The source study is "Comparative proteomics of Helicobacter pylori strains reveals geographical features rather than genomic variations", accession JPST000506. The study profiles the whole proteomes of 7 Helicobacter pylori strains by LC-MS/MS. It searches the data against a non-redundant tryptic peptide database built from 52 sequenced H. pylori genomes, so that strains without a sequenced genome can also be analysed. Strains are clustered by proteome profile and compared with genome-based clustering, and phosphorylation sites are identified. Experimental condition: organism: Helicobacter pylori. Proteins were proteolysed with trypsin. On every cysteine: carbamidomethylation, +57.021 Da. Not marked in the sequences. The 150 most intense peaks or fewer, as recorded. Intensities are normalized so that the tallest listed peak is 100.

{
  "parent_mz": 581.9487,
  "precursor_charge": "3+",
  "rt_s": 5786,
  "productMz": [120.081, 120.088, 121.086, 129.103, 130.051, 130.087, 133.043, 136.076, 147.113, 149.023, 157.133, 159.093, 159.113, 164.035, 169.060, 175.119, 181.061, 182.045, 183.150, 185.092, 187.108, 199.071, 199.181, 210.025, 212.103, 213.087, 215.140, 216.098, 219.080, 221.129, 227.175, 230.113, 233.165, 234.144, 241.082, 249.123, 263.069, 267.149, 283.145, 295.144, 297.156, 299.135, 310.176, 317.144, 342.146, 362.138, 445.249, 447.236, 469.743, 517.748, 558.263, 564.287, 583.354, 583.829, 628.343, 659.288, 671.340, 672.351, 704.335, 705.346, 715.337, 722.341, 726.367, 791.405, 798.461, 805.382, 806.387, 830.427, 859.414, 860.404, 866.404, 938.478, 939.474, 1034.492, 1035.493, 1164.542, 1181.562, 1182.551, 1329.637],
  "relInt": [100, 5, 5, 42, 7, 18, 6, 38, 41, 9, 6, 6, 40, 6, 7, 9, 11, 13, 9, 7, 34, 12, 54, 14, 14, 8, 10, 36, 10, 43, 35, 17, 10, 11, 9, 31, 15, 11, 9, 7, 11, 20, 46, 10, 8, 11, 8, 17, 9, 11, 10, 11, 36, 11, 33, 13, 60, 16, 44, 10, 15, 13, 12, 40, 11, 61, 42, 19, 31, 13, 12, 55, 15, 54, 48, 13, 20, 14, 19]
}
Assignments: [(120.081, "F immonium"), (121.086, "F immonium iso1"), (129.103, "y1-H2O"), (130.087, "y1-NH3"), (136.076, "Y immonium"), (147.113, "y1"), (159.113, "a2"), (187.108, "b2"), (297.156, "b3-H2O"), (299.135, "int. SQT-H2O"), (310.176, "y2"), (317.144, "int. SQT"), (447.236, "y3"), (517.748, "y8 2+"), (558.263, "y4-NH3"), (704.335, "y5"), (715.337, "y11 2+"), (805.382, "y6"), (806.387, "y6 iso1"), (1034.492, "y8"), (1035.493, "y8 iso1"), (1164.542, "y9-NH3"), (1181.562, "y9")]
Peptide call: VSQTFFTQTEQHYK
Conf.: confident, 99%
Calculated mass: 1742.8264 Da; Precursor error: -1.2 ppm; Intensity explained: 44%; Cleavages seen: 9 of 13; Order not shown by the fragments: V1-S2, T4-F5, T7-Q8, E10-Q11